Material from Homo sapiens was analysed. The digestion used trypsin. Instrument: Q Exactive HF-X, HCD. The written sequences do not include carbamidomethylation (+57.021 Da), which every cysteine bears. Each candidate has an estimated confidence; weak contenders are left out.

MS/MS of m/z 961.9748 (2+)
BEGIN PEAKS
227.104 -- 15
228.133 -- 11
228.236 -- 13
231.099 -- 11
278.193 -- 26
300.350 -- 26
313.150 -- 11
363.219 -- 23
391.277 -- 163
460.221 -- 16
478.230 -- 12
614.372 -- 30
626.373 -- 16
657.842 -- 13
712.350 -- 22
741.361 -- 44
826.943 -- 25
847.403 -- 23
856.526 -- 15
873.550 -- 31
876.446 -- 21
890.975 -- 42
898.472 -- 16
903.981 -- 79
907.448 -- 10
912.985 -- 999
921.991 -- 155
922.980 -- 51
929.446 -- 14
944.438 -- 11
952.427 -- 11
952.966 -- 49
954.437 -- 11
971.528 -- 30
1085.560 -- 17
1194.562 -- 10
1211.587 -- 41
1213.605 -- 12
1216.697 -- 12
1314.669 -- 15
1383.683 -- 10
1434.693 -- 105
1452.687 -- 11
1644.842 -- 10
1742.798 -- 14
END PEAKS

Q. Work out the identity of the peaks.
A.
  391.277 y3
  712.350 y6
  971.528 y8
  1085.560 y9
  1213.605 y10
  1314.669 y11
  657.842 y11^2
  478.230 b5
  952.427 b9
  1211.587 b11
  1742.798 b16
  614.372 y6-H3PO4
  873.550 y8-H3PO4
  1216.697 y11-H3PO4
  826.943 y15-H3PO4^2
  460.221 b5-H2O
  1194.562 b11-NH3
  1434.693 b14-H3PO4
  1644.842 b16-H3PO4
  912.985 parent-H3PO4^2
  952.966 parent-H2O^2

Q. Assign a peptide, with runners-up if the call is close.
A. TAFSAMTQNPR(+6)PGS(ph)PLR(+6) [99%]

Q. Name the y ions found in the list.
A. y3, y6, y8, y9, y10 and y11.

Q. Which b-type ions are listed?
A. b5, b9, b11 and b16.